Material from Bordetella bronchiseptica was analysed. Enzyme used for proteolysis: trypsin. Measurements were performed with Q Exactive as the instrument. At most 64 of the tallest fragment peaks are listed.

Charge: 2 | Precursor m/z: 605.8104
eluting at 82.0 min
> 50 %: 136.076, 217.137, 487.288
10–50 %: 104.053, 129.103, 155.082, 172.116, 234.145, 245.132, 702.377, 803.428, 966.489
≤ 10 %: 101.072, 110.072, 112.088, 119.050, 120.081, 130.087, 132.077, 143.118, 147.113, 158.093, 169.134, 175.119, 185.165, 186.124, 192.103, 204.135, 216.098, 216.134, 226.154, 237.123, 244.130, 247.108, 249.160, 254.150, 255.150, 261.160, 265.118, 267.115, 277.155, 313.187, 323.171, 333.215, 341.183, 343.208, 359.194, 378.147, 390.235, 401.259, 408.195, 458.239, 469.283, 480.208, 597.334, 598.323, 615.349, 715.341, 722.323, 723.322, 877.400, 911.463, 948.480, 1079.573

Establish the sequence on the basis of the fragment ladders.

The precursor's neutral mass is 1209.606 Da, given m/z 605.8104 and charge 2+.

In the y series, reading runs from the C-terminus and begins at water plus a proton (19.018):
y1 147.113: +128.095 = K
y2 234.145: +87.032 = S
y3 333.215: +99.070 = V
y4 390.235: +57.020 = G
y5 487.288: +97.053 = P
y6 615.349: +128.061 = Q
y7 702.377: +87.028 = S
y8 803.428: +101.051 = T
y9 966.489: +163.061 = Y
y10 1079.573: +113.084 = L/I
Last y ion to MH+: 131.04 = M

From a start of one proton (1.007), the b ions read from the N-terminal end:
b2 245.132: +244.125 = a gap (could be F + P, or L/I + M, in either order)
b3 408.195: +163.063 = Y

The matched peptide is MLYTSQPGVSK, calculated mass 1209.606 Da. The mass differences alone cannot distinguish L from I.

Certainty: 0.99
What each peak is: 101.072: immonium Q | 104.053: immonium M | 129.103: y1-H2O | 130.087: y1-NH3 | 136.076: immonium Y | 147.113: y1 | 155.082: int PG | 216.098: int SQ | 216.134: y2-H2O | 217.137: a2 | 234.145: y2 | 237.123: int YT-CO | 244.130: int GVS | 245.132: b2 | 247.108: int YT-H2O | 249.160: int LY-CO | 254.150: int PGV | 265.118: int YT | 277.155: int LY | 333.215: y3 | 341.183: int PGVS | 390.235: y4 | 408.195: b3 | 480.208: int YTSQ | 487.288: y5 | 597.334: y6-H2O | 598.323: y6-NH3 | 615.349: y6 | 702.377: y7 | 803.428: y8 | 948.480: y9-H2O | 966.489: y9 | 1079.573: y10